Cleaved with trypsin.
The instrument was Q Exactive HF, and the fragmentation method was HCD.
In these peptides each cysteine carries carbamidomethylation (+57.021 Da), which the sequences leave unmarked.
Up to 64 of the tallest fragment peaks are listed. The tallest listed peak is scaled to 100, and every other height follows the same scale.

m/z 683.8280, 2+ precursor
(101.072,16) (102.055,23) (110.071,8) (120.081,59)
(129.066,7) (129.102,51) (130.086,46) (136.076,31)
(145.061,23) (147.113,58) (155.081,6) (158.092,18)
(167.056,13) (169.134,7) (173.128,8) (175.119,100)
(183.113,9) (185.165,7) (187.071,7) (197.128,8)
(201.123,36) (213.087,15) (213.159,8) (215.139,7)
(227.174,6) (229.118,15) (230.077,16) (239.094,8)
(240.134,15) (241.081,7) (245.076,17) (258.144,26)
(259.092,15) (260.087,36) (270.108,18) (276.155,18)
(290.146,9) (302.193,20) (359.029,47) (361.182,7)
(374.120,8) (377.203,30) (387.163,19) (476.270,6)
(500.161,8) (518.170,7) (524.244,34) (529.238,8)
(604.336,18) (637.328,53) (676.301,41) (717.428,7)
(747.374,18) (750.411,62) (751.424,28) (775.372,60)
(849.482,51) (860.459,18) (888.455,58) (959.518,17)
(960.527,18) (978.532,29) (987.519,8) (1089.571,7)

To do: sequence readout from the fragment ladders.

Charge 2+ and m/z 683.8280 put the neutral mass of the precursor at 1365.641 Da.

y series, read from the C-terminus, starting from water plus a proton (19.018):
y1 175.119: +156.101 = R
y2 290.146: +115.027 = D
y3 361.182: +71.036 = A
y4 524.244: +163.062 = Y
y5 637.328: +113.084 = L/I
y6 750.411: +113.083 = L/I
y7 849.482: +99.071 = V
y8 978.532: +129.050 = E
What remains between the final y ion and the whole peptide (MH+)? 388.12 = an unresolved gap

b ions, from the N-terminus, starting at a proton (1.007):
b2 145.061: +144.054 = a gap that may be G + S (this step gives no order)
b3 260.087: +115.026 = D
b5 518.170: +258.083 = perhaps E + E

b 260.087 plus y 978.532 differs from the neutral mass plus two protons by 129.04 = E

Together the steps give <144.054>DEEVLLYADR, with each open stretch written as its mass. Any L could be I.

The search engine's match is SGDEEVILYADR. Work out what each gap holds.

- SG: calculated 144.053, observed 144.054
Its calculated mass is 1365.641 Da, and the precursor gives 1365.641.

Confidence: 0.99
Matched peaks:
- 102.055: Imm-E
- 136.076: Imm-Y
- 145.061: b2
- 158.092: y1-NH3
- 175.119: y1
- 260.087: b3
- 290.146: y2
- 361.182: y3
- 374.120: int DEE
- 500.161: b5-H2O
- 518.170: b5
- 524.244: y4
- 637.328: y5
- 750.411: y6
- 849.482: y7
- 978.532: y8
Likely co-fragmented peptide: RDDAAFVLVTEK [z=2] - y1 147.113, y2 276.155, y3 377.203, b3 387.163, y4 476.270, b5 529.238, b6 676.301, b7 775.372, b8 888.455, b9 987.519